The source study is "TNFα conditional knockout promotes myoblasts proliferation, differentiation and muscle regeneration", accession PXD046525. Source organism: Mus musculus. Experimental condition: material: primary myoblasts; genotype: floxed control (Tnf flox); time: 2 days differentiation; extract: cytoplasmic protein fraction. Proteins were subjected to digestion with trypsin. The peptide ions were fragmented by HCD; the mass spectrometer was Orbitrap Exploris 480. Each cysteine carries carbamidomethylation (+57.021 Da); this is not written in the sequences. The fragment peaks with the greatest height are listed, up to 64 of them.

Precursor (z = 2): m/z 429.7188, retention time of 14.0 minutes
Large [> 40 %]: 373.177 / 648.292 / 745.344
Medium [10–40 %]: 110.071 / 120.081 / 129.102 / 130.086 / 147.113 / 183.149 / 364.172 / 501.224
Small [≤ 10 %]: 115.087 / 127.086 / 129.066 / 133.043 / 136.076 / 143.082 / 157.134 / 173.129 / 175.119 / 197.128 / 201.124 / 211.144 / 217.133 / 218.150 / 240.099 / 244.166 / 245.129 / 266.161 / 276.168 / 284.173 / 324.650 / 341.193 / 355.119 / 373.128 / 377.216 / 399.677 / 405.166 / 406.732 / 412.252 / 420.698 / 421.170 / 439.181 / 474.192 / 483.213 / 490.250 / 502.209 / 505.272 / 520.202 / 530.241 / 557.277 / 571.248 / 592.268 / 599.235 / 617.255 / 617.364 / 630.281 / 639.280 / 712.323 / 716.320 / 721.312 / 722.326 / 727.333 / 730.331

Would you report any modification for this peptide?
No modification to report.

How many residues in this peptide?
7 amino acid residues.

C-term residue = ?
K (lysine).

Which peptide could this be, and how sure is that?
LPFCGHK
ID confidence: confident
Other possibilities: nothing close

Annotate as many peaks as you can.
110.071 H immonium; 120.081 F immonium; 129.102 y1-H2O; 130.086 y1-NH3; 133.043 C(cam) immonium; 147.113 y1; 183.149 a2; 211.144 b2; 217.133 int. PF-CO; 245.129 int. PF; 266.161 y2-H2O; 284.173 y2; 324.650 y5++; 341.193 y3; 355.119 int. CGH; 373.177 y6++; 483.213 y4-H2O; 501.224 y4; 648.292 y5; 712.323 b6; 745.344 y6

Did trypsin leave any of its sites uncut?
Missed cleavages: none.

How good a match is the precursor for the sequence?
Against the calculated m/z of 429.7182, the error is +1.5 ppm.